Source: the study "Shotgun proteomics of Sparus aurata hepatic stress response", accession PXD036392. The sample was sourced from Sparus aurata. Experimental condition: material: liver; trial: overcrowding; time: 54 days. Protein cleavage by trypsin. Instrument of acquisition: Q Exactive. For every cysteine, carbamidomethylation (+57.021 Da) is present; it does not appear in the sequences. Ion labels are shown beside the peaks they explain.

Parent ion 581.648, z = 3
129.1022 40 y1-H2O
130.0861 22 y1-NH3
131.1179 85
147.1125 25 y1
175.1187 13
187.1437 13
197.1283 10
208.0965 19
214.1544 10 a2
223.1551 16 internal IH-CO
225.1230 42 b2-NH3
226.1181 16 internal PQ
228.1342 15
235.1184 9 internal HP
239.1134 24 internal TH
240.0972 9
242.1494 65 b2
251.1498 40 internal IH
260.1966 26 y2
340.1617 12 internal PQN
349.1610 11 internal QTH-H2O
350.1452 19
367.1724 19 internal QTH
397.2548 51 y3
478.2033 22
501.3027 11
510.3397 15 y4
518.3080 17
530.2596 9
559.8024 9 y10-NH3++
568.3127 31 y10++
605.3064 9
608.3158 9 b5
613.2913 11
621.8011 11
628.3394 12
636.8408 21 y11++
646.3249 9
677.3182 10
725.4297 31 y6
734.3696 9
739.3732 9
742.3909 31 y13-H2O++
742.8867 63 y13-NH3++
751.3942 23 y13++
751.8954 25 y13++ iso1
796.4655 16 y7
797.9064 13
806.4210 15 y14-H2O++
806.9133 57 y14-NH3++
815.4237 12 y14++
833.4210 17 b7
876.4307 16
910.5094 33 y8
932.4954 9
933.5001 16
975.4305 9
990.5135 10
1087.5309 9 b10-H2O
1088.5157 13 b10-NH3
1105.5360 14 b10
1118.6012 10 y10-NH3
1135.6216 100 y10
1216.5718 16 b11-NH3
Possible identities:
  LQQTHPQNASQIHLK [near certain, 99%]
Elemental formula: C75H123N25O23 | Intensity explained: 72% | Measured neutral mass: 1741.922 Da | Stretches of unproven order: Q3-T4, P6-Q7